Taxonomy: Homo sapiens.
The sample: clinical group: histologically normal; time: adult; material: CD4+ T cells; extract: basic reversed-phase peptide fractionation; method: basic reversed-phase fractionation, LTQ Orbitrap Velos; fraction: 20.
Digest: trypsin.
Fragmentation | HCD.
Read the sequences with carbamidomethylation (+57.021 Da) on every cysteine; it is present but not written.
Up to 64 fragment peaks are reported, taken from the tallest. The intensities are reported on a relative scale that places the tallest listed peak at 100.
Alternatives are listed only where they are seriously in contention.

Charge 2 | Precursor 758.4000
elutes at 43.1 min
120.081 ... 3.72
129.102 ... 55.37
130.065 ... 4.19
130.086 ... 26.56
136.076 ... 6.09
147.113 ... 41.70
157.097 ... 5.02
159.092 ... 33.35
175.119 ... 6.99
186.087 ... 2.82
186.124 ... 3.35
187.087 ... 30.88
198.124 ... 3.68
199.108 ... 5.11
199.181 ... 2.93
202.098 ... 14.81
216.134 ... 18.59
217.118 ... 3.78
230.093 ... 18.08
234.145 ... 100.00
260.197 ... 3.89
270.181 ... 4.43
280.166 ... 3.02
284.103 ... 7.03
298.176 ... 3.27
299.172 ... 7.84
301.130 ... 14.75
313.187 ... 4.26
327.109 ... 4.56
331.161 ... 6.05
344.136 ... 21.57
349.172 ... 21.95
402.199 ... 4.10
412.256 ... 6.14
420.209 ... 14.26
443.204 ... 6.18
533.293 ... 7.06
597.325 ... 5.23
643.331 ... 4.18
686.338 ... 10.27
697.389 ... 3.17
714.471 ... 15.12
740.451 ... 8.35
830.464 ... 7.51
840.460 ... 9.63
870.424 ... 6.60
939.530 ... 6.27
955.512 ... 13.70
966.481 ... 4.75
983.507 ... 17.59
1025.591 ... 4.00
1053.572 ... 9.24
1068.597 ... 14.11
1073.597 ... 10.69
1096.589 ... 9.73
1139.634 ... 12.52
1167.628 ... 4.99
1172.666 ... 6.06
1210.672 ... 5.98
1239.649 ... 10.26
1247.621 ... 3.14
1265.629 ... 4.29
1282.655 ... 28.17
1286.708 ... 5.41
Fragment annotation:
ion	m/z
y2	234.145
y1-H2O	129.102
y1	147.113
immonium W	159.092
b11	1282.655
y1-NH3	130.086
y3	349.172
b2	344.136
y2-H2O	216.134
b1	230.093
b8	983.507
a1	202.098
y4	420.209
a9	1068.597
a8	955.512
a10	1139.634
y10	1073.597
b5	686.338
b9	1096.589
y8	830.464
y5	533.293
b7	870.424
b3	443.204
y11	1172.666
y3-H2O	331.161
y12	1286.708
int PSLLAD	597.325
b10	1167.628
b8-NH3	966.481
b2-NH3	327.109
b11-NH3	1265.629
y4-H2O	402.199
y2-NH3	217.118
int PSL	298.176
int PSL-H2O	280.166
Candidates: {"(carb)-WNVSRPSLLADSK": "confident, 99%"}
Modified residues: carbamylation on the N-terminus
Calculated monoisotopic mass: 1514.7841 Da
Matched intensity: 74%
Species: Homo sapiens
Residues whose order the peaks leave open: S4-R5, P6-S7